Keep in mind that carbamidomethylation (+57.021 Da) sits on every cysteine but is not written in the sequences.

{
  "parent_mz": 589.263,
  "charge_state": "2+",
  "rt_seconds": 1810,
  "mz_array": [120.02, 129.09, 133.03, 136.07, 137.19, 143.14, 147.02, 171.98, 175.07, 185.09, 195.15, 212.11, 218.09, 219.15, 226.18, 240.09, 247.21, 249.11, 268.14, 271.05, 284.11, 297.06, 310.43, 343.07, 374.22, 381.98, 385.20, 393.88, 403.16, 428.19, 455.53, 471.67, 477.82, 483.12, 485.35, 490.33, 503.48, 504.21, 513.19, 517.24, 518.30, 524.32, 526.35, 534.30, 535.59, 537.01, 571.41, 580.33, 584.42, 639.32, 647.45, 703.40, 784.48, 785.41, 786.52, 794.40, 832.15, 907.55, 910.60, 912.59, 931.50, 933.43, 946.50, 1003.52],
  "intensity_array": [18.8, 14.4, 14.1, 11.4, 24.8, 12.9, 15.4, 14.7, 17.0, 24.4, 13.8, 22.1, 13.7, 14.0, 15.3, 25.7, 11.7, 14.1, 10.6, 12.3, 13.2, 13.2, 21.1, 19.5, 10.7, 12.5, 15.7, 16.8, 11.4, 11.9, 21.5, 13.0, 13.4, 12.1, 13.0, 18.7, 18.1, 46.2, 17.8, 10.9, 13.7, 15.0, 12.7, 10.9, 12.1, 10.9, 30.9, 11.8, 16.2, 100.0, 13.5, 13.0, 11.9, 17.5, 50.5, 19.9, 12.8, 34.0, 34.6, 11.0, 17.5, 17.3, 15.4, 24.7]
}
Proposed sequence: SSGCFPNMAAK(+8.01) (99%)
Mods: a heavy SILAC label on K11
Chemical formula: C42[13C]6H76N12[15N]2O16S2
Explained intensity: 29%
Bond coverage: 7 of 10
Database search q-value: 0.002
Observed mass: 1176.511 Da
Residues the ladder does not order: P6-N7, A10-K11
What each peak is: {"639.32": "y6", "786.52": "y7", "137.19": "y1-H2O", "1003.52": "y9", "120.02": "imm. F", "175.07": "b2", "393.88": "y7^2", "147.02": "a2", "946.50": "y8", "226.18": "y2", "297.06": "y3", "428.19": "y4", "580.33": "prec-H2O^2", "374.22": "b4-H2O"}

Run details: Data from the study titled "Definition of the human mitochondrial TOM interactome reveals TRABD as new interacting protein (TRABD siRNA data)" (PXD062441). Sample from Homo sapiens. Conditions of this sample: strain: HEK293 Flp-In T-REx; material: whole cell lysate; medium: SILAC DMEM high glucose with 10% dialyzed FBS; time: 72 h after siRNA transfection; silac mix: TRABD siRNA versus non-targeting siRNA. The proteins underwent trypsin digestion. The instrument was Orbitrap Ascend, and the fragmentation method was HCD. Fragment m/z values are accurate only to about 0.5.